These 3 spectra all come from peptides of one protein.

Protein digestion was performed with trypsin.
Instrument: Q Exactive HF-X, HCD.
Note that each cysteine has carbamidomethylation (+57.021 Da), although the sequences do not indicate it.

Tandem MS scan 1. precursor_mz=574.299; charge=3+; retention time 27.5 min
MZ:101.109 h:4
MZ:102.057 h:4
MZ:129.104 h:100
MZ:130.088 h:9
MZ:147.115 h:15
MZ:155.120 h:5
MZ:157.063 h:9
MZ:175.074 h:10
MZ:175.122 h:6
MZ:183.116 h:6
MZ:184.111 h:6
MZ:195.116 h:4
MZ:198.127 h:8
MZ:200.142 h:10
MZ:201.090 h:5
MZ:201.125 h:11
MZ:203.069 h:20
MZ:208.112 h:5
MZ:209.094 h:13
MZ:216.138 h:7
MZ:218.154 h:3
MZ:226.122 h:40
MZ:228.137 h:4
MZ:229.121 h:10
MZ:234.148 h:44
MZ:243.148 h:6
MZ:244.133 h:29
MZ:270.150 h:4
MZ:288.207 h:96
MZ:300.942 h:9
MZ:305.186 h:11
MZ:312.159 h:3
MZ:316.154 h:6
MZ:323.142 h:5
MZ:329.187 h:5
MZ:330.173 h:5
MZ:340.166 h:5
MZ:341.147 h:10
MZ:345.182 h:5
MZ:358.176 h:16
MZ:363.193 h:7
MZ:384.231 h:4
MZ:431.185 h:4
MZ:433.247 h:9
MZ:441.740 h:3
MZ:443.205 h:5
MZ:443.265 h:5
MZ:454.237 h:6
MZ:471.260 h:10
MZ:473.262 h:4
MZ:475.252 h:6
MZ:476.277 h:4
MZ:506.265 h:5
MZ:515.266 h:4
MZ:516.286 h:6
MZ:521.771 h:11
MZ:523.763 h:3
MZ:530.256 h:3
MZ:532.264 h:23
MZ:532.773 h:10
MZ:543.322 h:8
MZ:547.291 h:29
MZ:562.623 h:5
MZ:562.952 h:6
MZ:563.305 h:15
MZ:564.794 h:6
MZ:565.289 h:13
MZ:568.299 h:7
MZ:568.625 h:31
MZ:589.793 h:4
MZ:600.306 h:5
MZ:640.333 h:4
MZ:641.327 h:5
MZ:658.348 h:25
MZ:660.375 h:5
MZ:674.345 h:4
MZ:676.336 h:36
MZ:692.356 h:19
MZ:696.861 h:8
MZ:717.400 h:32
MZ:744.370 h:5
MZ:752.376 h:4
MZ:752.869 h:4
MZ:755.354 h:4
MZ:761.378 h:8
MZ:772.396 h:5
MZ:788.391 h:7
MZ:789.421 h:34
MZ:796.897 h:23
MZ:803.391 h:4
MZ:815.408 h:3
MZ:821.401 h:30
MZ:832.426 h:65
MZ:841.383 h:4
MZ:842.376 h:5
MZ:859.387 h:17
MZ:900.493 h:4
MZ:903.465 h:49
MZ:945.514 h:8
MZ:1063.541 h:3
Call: KAETLDNKEESLESK (confidence 0.99)
Fragment matches: a1 = 101.109; immonium E = 102.057; y1-H2O = 129.104; y1-NH3 = 130.088; y1 = 147.115; b2-NH3 = 183.116; b2 = 200.142; y2-H2O = 216.138; y2 = 234.148; b3-NH3 = 312.159; b3 = 329.187; int. TLD = 330.173; y3-H2O = 345.182; y3 = 363.193; b8-H2O++ = 441.740; y8++ = 475.252; y4 = 476.277; b9-H2O++ = 506.265; b9++ = 515.266; y9-NH3++ = 523.763; b5 = 543.322; prec-H2O+++ = 568.299; prec-NH3+++ = 568.625; y10++ = 589.793; b6-H2O = 640.333; b6-NH3 = 641.327; b6 = 658.348; y6-H2O = 674.345; y6 = 692.356; y12++ = 696.861; b13++ = 744.370; y13-H2O++ = 752.376; y13-NH3++ = 752.869; y13++ = 761.378; b7 = 772.396; y14-NH3++ = 788.391; y14++ = 796.897; y7-H2O = 803.391; y7 = 821.401; b8 = 900.493; y9 = 1063.541
Likely interfering peptide: DKNLEGSDIR (2+, m/z 573.80): y1 = 175.122; b2 = 244.133; y2 = 288.207; b3 = 358.176; b4 = 471.260; y5 = 547.291; b5 = 600.306; y6 = 676.336; y7 = 789.421; b8 = 859.387; y8 = 903.465

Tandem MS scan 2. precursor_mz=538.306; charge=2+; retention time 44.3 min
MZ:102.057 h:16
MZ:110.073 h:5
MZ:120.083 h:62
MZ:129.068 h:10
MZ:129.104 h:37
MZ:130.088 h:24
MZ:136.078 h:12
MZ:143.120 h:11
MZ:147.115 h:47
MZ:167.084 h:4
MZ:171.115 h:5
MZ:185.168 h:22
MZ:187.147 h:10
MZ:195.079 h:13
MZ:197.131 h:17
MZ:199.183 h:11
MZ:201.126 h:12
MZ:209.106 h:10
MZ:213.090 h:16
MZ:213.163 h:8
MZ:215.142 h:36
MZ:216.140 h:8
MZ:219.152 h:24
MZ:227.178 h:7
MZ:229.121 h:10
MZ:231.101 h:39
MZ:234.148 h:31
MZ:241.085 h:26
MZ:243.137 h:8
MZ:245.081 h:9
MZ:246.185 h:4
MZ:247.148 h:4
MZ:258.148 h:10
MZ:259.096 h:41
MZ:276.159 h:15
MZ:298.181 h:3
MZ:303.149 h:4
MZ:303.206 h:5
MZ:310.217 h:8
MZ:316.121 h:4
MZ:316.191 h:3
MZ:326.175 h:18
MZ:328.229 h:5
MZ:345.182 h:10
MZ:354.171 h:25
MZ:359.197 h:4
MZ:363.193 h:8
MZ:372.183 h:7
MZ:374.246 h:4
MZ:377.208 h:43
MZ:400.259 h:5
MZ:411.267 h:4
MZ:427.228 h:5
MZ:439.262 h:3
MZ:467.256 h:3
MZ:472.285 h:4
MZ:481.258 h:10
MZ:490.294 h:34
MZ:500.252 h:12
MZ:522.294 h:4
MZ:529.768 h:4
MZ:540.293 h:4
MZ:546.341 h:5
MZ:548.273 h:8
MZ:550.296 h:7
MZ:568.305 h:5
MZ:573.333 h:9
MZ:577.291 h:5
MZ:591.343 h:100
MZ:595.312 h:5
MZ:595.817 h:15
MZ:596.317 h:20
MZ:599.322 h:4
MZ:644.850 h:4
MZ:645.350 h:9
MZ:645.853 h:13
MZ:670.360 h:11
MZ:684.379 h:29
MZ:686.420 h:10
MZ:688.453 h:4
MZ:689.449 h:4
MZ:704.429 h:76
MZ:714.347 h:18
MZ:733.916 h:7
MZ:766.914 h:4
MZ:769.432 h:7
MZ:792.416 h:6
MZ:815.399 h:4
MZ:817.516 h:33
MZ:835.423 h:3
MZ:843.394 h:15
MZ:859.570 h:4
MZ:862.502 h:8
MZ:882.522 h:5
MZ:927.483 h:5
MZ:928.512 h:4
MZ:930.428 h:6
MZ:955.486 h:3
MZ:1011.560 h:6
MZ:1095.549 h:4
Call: EEILTLTEK (confidence 0.99)
Fragment matches: a1 = 102.057; y1-H2O = 129.104; y1-NH3 = 130.088; y1 = 147.115; int. LT-CO = 187.147; int. LT-H2O = 197.131; int. IL-CO = 199.183; int. LT = 215.142; int. IL = 227.178; a2 = 231.101; b2-H2O = 241.085; int. EI = 243.137; y2-H2O = 258.148; b2 = 259.096; y2 = 276.159; int. TLT-H2O = 298.181; int. ILT-H2O = 310.217; int. TLT = 316.191; int. ILT = 328.229; b3-H2O = 354.171; y3-H2O = 359.197; b3 = 372.183; y3 = 377.208; y7-H2O++ = 400.259; b4-H2O = 467.256; y4-H2O = 472.285; y4 = 490.294; b5-H2O = 568.305; y5-H2O = 573.333; y5 = 591.343; y6-H2O = 686.420; y6 = 704.429; y7 = 817.516

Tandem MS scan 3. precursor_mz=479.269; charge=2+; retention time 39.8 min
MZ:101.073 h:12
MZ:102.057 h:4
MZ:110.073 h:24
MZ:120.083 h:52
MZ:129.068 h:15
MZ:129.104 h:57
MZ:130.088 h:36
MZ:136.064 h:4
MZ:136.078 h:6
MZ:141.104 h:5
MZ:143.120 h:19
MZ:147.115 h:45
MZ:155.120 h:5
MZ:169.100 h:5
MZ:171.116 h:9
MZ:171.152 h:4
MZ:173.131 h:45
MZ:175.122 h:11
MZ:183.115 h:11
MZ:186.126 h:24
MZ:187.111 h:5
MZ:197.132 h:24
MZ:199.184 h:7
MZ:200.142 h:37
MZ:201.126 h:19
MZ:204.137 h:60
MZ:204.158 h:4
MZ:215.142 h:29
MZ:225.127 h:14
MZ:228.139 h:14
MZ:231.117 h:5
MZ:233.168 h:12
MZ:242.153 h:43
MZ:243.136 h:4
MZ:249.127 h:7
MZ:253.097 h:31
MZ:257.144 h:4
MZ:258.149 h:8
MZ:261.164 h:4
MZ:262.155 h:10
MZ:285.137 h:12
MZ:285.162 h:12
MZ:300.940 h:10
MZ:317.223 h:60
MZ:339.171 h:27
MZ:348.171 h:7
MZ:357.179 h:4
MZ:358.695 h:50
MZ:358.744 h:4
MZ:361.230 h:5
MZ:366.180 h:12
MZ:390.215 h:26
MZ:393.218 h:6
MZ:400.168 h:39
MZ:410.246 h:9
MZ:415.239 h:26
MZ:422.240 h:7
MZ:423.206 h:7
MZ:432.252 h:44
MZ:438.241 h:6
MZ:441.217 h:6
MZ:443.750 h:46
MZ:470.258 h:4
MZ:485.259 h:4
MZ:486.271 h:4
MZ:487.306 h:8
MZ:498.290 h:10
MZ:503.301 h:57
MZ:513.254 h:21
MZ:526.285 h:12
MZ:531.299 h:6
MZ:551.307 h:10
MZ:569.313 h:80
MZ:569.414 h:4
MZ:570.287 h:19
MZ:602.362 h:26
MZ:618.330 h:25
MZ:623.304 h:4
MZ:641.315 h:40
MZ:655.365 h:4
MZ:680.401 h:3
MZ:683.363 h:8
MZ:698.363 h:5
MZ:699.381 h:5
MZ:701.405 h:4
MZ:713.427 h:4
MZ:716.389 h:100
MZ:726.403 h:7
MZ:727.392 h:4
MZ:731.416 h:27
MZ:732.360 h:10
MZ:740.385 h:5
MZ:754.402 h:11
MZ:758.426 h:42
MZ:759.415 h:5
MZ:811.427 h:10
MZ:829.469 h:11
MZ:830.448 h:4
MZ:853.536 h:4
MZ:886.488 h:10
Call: AGLFHDIGK (confidence 0.99)
Fragment matches: a2 = 101.073; immonium H = 110.073; immonium F = 120.083; b2 = 129.068; y1-H2O = 129.104; y1-NH3 = 130.088; y1 = 147.115; y2-H2O = 186.126; y2-NH3 = 187.111; y2 = 204.137; b3 = 242.153; y5++ = 285.162; y3 = 317.223; y6++ = 358.695; int. FHD = 400.168; y7++ = 415.239; int. HDIG = 423.206; y4 = 432.252; y8++ = 443.750; prec-H2O++ = 470.258; a5 = 498.290; int. LFHD = 513.254; b5 = 526.285; y5-H2O = 551.307; y5 = 569.313; b6-H2O = 623.304; b6 = 641.315; y6 = 716.389; a7 = 726.403; b7 = 754.402; b8 = 811.427; y7 = 829.469; y8 = 886.488

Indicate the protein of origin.
Ribonuclease Y (rny, A0A1D2LR56, Brochothrix thermosphacta).

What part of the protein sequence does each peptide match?
KAETLDNKEESLESK (101-115), EEILTLTEK (157-165), AGLFHDIGK (364-372).

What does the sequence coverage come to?
33 of its 520 residues (6%).